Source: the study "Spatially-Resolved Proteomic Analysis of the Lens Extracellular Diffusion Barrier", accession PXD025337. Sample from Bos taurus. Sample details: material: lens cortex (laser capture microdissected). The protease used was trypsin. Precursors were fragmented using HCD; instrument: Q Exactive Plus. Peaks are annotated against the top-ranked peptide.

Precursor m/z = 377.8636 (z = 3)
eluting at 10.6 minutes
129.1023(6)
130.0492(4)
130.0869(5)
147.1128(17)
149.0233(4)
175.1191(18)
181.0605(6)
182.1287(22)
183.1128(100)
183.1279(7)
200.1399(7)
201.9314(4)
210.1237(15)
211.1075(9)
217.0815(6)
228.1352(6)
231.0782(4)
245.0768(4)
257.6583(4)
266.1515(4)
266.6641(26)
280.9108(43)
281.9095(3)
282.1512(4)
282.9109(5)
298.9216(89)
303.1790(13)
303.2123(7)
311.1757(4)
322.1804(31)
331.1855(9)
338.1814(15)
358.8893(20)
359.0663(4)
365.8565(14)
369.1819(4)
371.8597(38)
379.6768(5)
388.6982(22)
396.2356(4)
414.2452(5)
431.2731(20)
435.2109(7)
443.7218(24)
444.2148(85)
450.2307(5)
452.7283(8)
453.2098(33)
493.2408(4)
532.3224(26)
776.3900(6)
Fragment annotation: 444.2148 -> y7-NH3++ | 371.8597 -> parent-H2O+++ | 453.2098 -> b4-H2O | 322.1804 -> y5-H2O++ | 532.3224 -> y4 | 266.6641 -> y4++ | 443.7218 -> y7-H2O++ | 388.6982 -> y6++ | 431.2731 -> y3 | 147.1128 -> y1 | 338.1814 -> b3-H2O | 210.1237 -> b2-H2O | 211.1075 -> b2-NH3 | 331.1855 -> y5++ | 452.7283 -> y7++ | 303.2123 -> y2 | 200.1399 -> a2 | 129.1023 -> y1-H2O | 776.3900 -> y6 | 228.1352 -> b2 | 217.0815 -> DE-CO internal | 414.2452 -> y3-NH3 | 130.0869 -> y1-NH3 | 257.6583 -> y4-H2O++ | 493.2408 -> b8++ | 245.0768 -> DE internal
Suggested sequence: QVQDETQRK
Confidence: very strong, 99%
Modifications: none
Monoisotopic mass: 1130.5680 Da
Precursor mass error: +0.9 ppm
Intensity explained: 53%
Backbone bonds with an ion: 7 of 8
Stretches of unproven order: Q1-V2